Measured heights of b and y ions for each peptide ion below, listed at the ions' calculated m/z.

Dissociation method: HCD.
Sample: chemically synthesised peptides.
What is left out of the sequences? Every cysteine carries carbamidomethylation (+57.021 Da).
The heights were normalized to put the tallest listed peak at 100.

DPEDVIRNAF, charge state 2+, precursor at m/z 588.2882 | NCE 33
166.086: 24 = y1
213.087: 43 = b2
237.123: 9 = y2
342.130: 41 = b3
351.166: 3 = y3
413.209: 9 = b7^2
457.157: 43 = b4
470.230: 17 = b8^2
505.749: 5 = b9^2
507.267: 39 = y4
530.775: 31 = y9^2
556.225: 18 = b5
620.352: 73 = y5
719.420: 52 = y6
825.410: 6 = b7
834.447: 100 = y7
939.453: 8 = b8
963.489: 63 = y8
1010.490: 7 = b9

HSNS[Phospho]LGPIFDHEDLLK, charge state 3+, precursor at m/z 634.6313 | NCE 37
147.113: 85 = y1
225.098: 48 = b2
260.197: 26 = y2
338.626: 12 = b6^2
373.281: 25 = y3
377.708: 12 = y6^2
435.222: 14 = y7^2
488.308: 18 = y4
508.756: 19 = y8^2
613.824: 18 = y10^2
617.350: 24 = y5
676.245: 100 = b6
707.793: 29 = b12^2
754.409: 58 = y6
765.306: 46 = b13^2
869.436: 55 = y7
1016.505: 91 = y8
1129.589: 20 = y9
1226.642: 23 = y10
1283.663: 20 = y11

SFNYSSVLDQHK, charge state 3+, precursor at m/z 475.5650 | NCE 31
147.113: 15 = y1
235.108: 38 = b2
284.172: 41 = y2
320.674: 9 = y5^2
349.151: 11 = b3
370.208: 9 = y6^2
412.230: 19 = y3
413.725: 14 = y7^2
457.241: 18 = y8^2
527.257: 62 = y4
538.772: 21 = y9^2
595.794: 13 = y10^2
599.246: 3 = b5
640.341: 97 = y5
739.410: 39 = y6
826.442: 60 = y7
913.474: 100 = y8
1076.537: 5 = y9

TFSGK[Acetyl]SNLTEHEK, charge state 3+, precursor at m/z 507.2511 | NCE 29
147.113: 10 = y1
249.123: 25 = b2
276.155: 7 = y2
282.145: 2 = b5^2
322.156: 3 = y5^2
336.155: 2 = b3
413.214: 15 = y3
542.257: 9 = y4
563.282: 2 = b5
564.288: 17 = y9^2
592.799: 22 = y10^2
636.315: 100 = y11^2
643.305: 35 = y5
709.849: 12 = y12^2
756.389: 14 = y6
870.432: 13 = y7
957.464: 42 = y8

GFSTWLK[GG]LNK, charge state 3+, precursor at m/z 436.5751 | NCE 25
147.113: 40 = y1
205.097: 60 = b2
261.156: 49 = y2
292.129: 11 = b3
308.692: 22 = y4^2
365.235: 19 = y5^2
374.240: 56 = y3
458.274: 72 = y6^2
508.798: 18 = y7^2
552.314: 54 = y8^2
616.378: 100 = y4
729.462: 77 = y5
915.541: 68 = y6

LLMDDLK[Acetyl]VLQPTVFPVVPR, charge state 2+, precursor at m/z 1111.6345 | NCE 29
175.119: 4 = y1
227.175: 8 = b2
272.172: 31 = y2
358.216: 1 = b3
371.240: 7 = y3
470.309: 1 = y4
473.243: 3 = b4
567.361: 38 = y5
570.332: 1 = y10^2
588.270: 11 = b5
701.354: 6 = b6
714.430: 23 = y6
813.498: 2 = y7
871.459: 11 = b7
914.546: 3 = y8
970.528: 13 = b8
1011.599: 100 = y9
1083.612: 4 = b9
1139.657: 34 = y10
1211.670: 3 = b10
1252.741: 44 = y11
1351.810: 24 = y12
1521.915: 10 = y13
1634.999: 2 = y14

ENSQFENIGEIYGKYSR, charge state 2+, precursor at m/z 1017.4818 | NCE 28
175.119: 6 = y1
244.093: 4 = b2
262.151: 12 = y2
331.125: 3 = b3
425.214: 31 = y3
459.183: 7 = b4
553.309: 2 = y4
606.252: 11 = b5
610.331: 30 = y5
650.338: 2 = y11^2
714.859: 3 = y12^2
735.294: 3 = b6
773.394: 38 = y6
788.394: 7 = y13^2
849.337: 6 = b7
852.423: 13 = y14^2
886.478: 25 = y7
895.939: 37 = y15^2
952.961: 12 = y16^2
962.421: 17 = b8
1015.521: 12 = y8
1019.443: 2 = b9
1072.542: 100 = y9
1148.485: 3 = b10
1185.626: 22 = y10
1299.669: 32 = y11
1428.712: 26 = y12
1575.780: 15 = y13